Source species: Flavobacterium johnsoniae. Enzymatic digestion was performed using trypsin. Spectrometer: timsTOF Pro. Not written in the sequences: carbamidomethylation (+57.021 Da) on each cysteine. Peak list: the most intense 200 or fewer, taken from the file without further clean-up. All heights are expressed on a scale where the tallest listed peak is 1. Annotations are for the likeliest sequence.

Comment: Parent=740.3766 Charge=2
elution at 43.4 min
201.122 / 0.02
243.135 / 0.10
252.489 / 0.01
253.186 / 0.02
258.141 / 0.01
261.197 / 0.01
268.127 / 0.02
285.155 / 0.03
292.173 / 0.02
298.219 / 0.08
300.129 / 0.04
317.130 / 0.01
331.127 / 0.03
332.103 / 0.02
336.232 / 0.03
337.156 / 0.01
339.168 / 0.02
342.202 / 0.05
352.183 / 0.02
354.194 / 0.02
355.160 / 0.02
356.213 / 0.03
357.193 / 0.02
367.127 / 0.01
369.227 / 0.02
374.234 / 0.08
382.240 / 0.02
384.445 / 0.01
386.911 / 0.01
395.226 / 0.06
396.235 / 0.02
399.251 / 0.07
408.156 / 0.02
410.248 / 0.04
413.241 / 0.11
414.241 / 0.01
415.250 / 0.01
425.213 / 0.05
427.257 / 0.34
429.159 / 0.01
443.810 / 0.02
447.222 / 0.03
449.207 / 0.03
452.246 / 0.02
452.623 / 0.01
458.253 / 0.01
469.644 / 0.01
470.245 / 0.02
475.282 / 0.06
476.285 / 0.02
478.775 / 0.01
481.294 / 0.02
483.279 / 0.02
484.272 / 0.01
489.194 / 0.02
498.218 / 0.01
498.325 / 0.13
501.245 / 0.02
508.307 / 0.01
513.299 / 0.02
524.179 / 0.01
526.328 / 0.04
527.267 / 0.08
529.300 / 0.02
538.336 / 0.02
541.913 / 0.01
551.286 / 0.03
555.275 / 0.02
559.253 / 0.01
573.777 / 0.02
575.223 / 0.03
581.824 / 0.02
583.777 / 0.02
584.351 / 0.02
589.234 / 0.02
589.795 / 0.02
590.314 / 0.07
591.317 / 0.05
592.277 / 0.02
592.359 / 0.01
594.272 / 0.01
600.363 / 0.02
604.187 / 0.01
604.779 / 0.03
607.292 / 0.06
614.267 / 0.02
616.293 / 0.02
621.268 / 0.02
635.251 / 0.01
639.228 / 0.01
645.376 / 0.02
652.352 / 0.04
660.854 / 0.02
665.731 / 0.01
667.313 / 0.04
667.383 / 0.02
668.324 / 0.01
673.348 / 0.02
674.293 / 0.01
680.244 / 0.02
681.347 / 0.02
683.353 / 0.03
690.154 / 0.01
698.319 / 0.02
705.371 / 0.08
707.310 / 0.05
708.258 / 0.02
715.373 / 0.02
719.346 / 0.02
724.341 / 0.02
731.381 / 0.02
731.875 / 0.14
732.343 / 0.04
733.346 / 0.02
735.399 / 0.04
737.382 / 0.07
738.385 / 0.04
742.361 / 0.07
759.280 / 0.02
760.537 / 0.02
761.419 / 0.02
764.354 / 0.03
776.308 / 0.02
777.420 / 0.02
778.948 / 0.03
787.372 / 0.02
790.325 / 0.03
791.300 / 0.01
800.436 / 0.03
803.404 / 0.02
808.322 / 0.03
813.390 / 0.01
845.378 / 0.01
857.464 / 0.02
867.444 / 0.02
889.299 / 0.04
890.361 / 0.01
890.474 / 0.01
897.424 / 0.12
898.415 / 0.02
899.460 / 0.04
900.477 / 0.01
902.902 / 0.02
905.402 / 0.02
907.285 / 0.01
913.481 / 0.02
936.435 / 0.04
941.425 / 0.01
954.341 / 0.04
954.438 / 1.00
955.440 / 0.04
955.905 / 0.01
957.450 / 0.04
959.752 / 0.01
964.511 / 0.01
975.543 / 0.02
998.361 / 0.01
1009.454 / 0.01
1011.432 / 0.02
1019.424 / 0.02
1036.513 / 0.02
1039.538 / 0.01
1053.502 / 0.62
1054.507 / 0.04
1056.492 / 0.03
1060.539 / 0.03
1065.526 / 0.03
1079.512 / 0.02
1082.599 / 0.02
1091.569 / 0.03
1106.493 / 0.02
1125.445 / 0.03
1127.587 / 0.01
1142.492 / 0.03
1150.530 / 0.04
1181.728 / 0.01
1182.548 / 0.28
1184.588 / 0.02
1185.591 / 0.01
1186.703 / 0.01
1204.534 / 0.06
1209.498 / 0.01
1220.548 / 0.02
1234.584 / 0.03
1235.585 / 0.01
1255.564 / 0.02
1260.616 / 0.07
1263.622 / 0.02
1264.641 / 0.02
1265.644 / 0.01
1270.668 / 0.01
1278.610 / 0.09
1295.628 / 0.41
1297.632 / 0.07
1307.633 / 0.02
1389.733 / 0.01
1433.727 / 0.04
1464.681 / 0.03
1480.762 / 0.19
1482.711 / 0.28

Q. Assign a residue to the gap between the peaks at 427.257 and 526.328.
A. The gap equals 99.071 and corresponds to valine (V), which has a residue mass of 99.068.

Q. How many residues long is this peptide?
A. 13 residues long.

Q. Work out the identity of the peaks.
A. 374.234 y3 | 475.282 y4 | 590.314 y5 | 737.382 y6 | 897.424 y7 | 449.207 y7^2 | 954.438 y8 | 1053.502 y9 | 1182.548 y10 | 1295.628 y11 | 427.257 b4 | 526.328 b5 | 1220.548 b11 | 458.253 y4-NH3 | 936.435 y8-H2O | 1278.610 y11-NH3 | 508.307 b5-H2O | 498.325 a5 | 731.381 prec-H2O^2 | 731.875 prec-NH3^2 | 243.135 LE internal | 317.130 VGC internal | 331.127 DTN internal | 342.202 LEV internal | 524.179 CFDT internal | 476.285 y4 iso1 | 591.317 y5 iso1 | 738.385 y6 iso1 | 955.440 y8 iso1 | 1054.507 y9 iso1

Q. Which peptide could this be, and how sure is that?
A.
1. ALLEVGCFDTNLK [0.99]

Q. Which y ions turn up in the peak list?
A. y3, y4, y5, y6, y7, y8, y9, y10 and y11.

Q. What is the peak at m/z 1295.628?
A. The ion observed at m/z 1295.628 is y11. It represents the last 11 residues (LEVGCFDTNLK), charge 1+.

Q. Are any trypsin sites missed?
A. Count: 0.